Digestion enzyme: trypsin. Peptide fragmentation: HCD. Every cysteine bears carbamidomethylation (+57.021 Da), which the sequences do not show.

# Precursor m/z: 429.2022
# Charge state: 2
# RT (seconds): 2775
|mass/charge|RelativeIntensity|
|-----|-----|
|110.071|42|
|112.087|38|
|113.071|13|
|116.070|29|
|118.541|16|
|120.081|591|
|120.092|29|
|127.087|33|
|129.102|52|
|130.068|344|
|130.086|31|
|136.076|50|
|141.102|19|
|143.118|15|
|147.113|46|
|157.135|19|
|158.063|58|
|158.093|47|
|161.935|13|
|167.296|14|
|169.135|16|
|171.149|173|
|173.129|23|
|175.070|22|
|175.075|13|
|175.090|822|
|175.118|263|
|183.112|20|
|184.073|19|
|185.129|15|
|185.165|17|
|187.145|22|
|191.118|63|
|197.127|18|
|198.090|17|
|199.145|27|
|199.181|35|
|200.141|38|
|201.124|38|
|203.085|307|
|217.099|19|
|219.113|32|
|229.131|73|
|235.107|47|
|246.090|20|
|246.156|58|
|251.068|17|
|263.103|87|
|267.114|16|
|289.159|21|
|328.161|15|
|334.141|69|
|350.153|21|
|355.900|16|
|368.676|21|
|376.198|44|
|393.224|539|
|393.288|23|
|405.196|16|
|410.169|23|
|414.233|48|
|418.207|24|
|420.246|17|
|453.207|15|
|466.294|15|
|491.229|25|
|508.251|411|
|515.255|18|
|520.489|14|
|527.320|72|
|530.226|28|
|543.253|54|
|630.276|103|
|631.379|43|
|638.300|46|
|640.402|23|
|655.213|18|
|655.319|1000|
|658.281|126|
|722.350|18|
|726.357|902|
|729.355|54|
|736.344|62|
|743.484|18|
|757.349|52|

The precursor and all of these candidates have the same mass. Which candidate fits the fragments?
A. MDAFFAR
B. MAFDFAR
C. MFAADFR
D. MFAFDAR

B = MAFDFAR.

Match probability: 0.99
Peak labels: immonium R-NH3 (112.087); immonium F (120.081); y1-NH3 (158.093); a2 (175.090); y1 (175.118); internal AF-CO (191.118); b2 (203.085); internal AF (219.113); y2-NH3 (229.131); internal FD-CO (235.107); y2 (246.156); internal FD (263.103); y5^2+ (328.161); internal AFD (334.141); b3 (350.153); y3-NH3 (376.198); y3 (393.224); internal FDF (410.169); y4-NH3 (491.229); y4 (508.251); y5 (655.319); y6 (726.357)